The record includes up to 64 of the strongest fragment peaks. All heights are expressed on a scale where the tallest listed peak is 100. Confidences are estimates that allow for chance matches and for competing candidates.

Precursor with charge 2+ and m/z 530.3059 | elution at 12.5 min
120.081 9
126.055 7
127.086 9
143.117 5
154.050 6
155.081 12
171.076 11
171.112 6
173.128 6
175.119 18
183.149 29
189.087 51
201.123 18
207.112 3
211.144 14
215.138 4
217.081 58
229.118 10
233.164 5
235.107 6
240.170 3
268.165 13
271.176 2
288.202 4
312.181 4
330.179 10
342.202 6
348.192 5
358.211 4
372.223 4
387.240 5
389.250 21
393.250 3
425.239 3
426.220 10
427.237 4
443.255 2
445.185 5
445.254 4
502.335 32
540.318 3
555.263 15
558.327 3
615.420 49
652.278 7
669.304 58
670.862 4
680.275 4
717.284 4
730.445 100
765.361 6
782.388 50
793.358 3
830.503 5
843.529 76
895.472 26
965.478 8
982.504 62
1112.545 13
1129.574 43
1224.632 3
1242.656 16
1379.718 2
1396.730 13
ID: SEIDLLTIR
Certainty: secure
Runners-up: none
Modifications: none
Chemical formula: C46H82N12O16
Precursor error: +0.1 ppm
Matched intensity: 45%
Bond coverage: 7 of 8
Measured neutral mass: 1058.597 Da
Order taken from the database: S1-E2
Explained peaks: {"175.119": "y1", "189.087": "a2", "201.123": "int ID-28", "215.138": "int LT", "217.081": "b2", "229.118": "int ID", "271.176": "y2-17", "288.202": "y2", "342.202": "int IDL", "372.223": "y3-17", "389.250": "y3", "502.335": "y4", "615.420": "y5", "730.445": "y6", "843.529": "y7"}

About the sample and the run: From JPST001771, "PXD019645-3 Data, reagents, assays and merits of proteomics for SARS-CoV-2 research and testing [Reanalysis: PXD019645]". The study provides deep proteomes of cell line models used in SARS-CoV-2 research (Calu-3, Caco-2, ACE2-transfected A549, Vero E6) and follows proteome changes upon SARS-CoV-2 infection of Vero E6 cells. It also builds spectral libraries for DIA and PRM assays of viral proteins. Experimental condition: material: cells. The peptides come from proteins digested with trypsin. Measurements were performed with Orbitrap Fusion Lumos as the instrument.